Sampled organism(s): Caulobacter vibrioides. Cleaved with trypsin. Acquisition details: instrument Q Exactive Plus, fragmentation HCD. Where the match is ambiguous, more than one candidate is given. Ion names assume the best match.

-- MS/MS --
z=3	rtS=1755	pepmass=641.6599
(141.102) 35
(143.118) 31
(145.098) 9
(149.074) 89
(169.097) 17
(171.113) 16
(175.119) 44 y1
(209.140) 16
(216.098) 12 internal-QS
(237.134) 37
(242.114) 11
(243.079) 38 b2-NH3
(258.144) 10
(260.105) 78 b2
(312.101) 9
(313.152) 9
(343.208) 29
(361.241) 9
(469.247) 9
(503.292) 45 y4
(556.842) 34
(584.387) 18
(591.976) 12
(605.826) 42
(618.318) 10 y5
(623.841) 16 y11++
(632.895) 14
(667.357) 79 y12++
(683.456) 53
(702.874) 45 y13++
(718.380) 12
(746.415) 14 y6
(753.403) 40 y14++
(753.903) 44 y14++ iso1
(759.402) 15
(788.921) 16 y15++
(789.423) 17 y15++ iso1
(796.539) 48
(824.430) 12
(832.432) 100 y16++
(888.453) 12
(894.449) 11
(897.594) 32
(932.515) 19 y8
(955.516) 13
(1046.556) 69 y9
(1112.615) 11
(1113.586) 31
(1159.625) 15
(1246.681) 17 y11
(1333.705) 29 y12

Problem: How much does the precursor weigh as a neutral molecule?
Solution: Multiplying (m/z − 1.00728) by 3 gives a neutral mass of 1921.958 Da.

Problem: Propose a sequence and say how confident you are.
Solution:
- MQSATASSLNSVKDSLQR: 99%